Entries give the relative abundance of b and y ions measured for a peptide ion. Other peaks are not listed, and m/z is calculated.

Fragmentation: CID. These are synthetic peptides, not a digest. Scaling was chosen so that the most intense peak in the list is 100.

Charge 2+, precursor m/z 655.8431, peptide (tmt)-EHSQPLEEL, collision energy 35
356.18 5 b4++
359.21 2 b1
390.19 2 y3
404.71 2 b5++
461.25 10 b6++
496.27 6 b2
503.27 2 y4
525.77 37 b7++
583.30 7 b3
590.30 100 b8++
600.32 48 y5
711.36 62 b4
728.38 2 y6
815.41 1 y7
921.50 9 b6
1050.54 5 b7

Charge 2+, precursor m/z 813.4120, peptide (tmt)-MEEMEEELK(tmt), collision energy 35
361.21 21 b1
376.28 45 y1
489.36 67 y2
490.25 53 b2
618.40 45 y3
619.30 74 b3
747.45 55 y4
750.34 33 b4
876.49 36 y5
879.38 62 b5
1007.53 69 y6
1008.42 69 b6
1136.57 52 y7
1137.46 100 b7
1250.55 52 b8
1265.61 45 y8

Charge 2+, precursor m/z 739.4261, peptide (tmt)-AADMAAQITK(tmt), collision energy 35
301.21 13 b1
372.24 13 b2
376.28 44 y1
430.77 2 y6++
477.32 41 y2
487.27 100 b3
553.81 4 y8++
589.33 1 y9++
590.41 31 y3
618.31 29 b4
689.35 41 b5
718.47 82 y4
760.39 25 b6
789.50 35 y5
860.54 32 y6
888.44 44 b7
991.58 95 y7
1001.53 27 b8
1102.58 18 b9
1106.61 17 y8
1177.64 16 y9

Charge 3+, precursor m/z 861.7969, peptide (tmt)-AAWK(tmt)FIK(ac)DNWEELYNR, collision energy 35
289.16 2 y2
301.21 6 b1
372.24 7 b2
452.23 3 y3
458.29 13 b4++
505.24 2 y7++
531.83 22 b5++
558.32 3 b3
565.31 12 y4
588.37 26 b6++
619.78 2 y9++
673.42 19 b7++
694.35 15 y5
704.83 4 y10++
730.94 100 b8++
761.37 5 y11++
787.96 29 b9++
823.39 14 y6
834.90 15 y12++
881.00 7 b10++
915.58 6 b4
945.52 23 b11++
1009.47 18 y7
1013.53 9 y13++
1062.65 4 b5
1066.58 12 b13++
1106.57 10 y14++
1123.52 30 y8
1142.09 12 y15++
1148.11 6 b14++
1175.73 3 b6
1205.14 11 b15++
1238.54 9 y9
1345.84 1 b7
1408.65 7 y10
1521.73 2 y11
1668.80 1 y12

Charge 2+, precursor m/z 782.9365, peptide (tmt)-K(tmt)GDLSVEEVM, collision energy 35
480.30 4 b5++
529.83 5 b6++
587.43 2 b1
594.36 13 b7++
658.88 100 b8++
708.41 59 b9++
759.48 7 b3
872.56 2 b4
959.59 2 b5
1058.66 3 b6
1187.70 2 b7
1316.75 2 b8

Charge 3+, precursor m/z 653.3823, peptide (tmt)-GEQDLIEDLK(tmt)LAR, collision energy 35
287.19 1 b1
358.75 3 y4++
359.24 2 y3
415.29 100 y5++
416.23 9 b2
472.81 26 y6++
537.33 5 y7++
544.29 5 b3
593.87 5 y8++
659.32 25 b4
707.93 2 y10++
716.50 3 y4
771.96 2 y11++
772.40 19 b5
829.58 4 y5
836.48 2 y12++
857.00 17 b11++
885.49 6 b6
892.51 30 b12++
944.61 2 y6
1014.53 8 b7
1073.65 4 y7
1129.56 24 b8
1186.74 1 y8

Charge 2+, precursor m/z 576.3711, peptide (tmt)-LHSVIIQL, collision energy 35
260.16 10 y2
333.71 7 b4++
343.25 2 b1
373.24 8 y3
390.25 37 b5++
446.79 24 b6++
480.31 4 b2
486.33 4 y4
510.82 100 b7++
567.35 23 b3
666.41 14 b4
779.50 32 b5
809.49 5 y7
892.58 45 b6

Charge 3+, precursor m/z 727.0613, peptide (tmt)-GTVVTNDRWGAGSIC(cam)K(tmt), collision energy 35
287.19 2 b1
368.71 1 y4++
376.28 8 y1
388.24 4 b2
487.31 13 b3
536.31 26 y2
554.29 1 y8++
586.38 16 b4
629.84 1 b9++
632.35 100 y9++
649.39 11 y3
658.35 2 b10++
687.42 7 b5
689.86 3 y10++
693.87 4 b11++
736.42 4 y4
746.88 2 y11++
765.90 6 b13++
793.44 12 y5
797.40 11 y12++
801.47 4 b6
822.44 3 b14++
846.94 8 y13++
864.48 6 y6
896.47 9 y14++
902.45 7 b15++
916.49 43 b7
921.50 11 y7
947.00 9 y15++
1107.58 13 y8
1263.68 2 y9

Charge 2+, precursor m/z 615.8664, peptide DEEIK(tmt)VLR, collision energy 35
175.12 2 y1
245.08 2 b2
288.20 2 y2
374.12 3 b3
387.27 2 y3
422.73 3 b5++
429.31 17 y5++
472.27 3 b6++
487.20 2 b4
493.83 23 y6++
528.81 2 b7++
558.35 100 y7++
744.53 2 y4
844.46 6 b5
943.53 5 b6
1056.61 10 b7